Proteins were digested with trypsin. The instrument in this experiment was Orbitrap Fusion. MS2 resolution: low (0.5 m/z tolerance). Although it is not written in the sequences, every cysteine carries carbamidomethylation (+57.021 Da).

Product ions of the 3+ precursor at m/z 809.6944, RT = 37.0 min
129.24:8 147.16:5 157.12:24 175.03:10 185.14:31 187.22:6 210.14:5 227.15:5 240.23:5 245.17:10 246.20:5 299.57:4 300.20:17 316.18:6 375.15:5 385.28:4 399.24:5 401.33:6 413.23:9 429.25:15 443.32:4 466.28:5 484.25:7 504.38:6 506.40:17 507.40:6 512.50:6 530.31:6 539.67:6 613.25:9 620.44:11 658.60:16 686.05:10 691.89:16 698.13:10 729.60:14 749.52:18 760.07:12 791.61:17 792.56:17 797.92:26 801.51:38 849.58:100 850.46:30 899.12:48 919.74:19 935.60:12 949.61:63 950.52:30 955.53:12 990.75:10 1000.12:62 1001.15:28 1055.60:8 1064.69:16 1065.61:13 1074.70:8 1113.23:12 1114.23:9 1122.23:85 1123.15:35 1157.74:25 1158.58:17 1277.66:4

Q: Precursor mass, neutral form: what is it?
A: Neutral mass: 2426.061 Da; formula: (m/z − 1.00728) × 3.

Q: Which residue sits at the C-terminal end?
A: Arginine (R).

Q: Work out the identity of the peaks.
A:
ion	m/z
y1 +R	175.03
y4 +PSF	506.40
y5 +N	620.44
y11++	691.89
y12++ +D	749.52
y14++ +AE	849.58
y15++ +V	899.12
y16++ +T	949.61
y17++ +T	1000.12
y18++ +E	1064.69
y19++ +D	1122.23
y20++ +A	1157.74
b2 +LA	185.14
b3 +D	300.20
b4 +E	429.25
b5 +T	530.31
b6++ +T	316.18
b8 +VA	801.51
y18-H2O++	1055.60
y19-H2O++	1113.23
b6-H2O	613.25
y1-H2O or a2	157.12
y4 13C	507.40

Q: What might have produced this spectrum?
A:
1. LADETTVAEDCSEEEKNPSFR [0.99]

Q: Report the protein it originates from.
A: Deoxyhypusine synthase (DHS, Q9FI94), residues 71 to 91; the same sequence is also encoded elsewhere (other genes: 1).

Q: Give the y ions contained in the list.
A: y1, y4, y5, y11, y12, y14, y15, y16, y17, y18, y19 and y20.